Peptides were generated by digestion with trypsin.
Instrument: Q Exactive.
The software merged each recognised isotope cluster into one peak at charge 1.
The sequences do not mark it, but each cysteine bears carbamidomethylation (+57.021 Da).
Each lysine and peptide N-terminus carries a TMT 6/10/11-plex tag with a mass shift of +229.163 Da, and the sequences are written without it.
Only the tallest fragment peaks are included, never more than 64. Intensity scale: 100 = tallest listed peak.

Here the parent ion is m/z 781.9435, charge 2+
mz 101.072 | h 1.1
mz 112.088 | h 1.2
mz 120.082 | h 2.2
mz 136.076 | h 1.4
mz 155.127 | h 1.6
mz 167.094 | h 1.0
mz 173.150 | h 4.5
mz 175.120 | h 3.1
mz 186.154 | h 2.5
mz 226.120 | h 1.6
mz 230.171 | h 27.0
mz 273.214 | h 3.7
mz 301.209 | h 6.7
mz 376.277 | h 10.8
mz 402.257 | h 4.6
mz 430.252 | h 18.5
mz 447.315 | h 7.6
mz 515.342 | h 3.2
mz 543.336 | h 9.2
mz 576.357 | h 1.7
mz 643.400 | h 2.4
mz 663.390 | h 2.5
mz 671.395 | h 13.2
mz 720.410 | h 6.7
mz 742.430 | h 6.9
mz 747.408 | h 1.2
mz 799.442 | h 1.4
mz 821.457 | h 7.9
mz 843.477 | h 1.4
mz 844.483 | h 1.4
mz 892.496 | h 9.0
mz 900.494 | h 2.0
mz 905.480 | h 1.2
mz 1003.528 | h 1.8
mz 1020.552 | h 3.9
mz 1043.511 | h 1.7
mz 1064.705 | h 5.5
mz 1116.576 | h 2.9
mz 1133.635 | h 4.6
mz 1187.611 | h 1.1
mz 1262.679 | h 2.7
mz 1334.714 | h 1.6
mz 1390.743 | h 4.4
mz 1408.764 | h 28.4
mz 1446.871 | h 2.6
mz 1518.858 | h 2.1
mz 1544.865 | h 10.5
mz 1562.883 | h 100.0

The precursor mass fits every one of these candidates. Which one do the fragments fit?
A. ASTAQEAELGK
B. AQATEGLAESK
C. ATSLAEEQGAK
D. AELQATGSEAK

The answer is AELQATGSEAK, option D. How many b and y ions does each candidate match? 4 for A, 6 for B, 7 for C and 19 for D.

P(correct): 99%
Ion assignments: 101.072 Imm-Q, 230.171 cleaved tag, 273.214 a1, 301.209 b1, 376.277 y1, 402.257 a2, 430.252 b2, 447.315 y2, 515.342 a3, 543.336 b3, 576.357 y3, 643.400 a4, 663.390 y4, 671.395 b4, 720.410 y5, 742.430 b5, 821.457 y6, 843.477 b6, 844.483 b6+i, 892.496 y7, 900.494 b7, 1003.528 y8-NH3, 1020.552 y8, 1116.576 b9, 1133.635 y9, 1187.611 b10, 1262.679 y10, 1562.883 precursor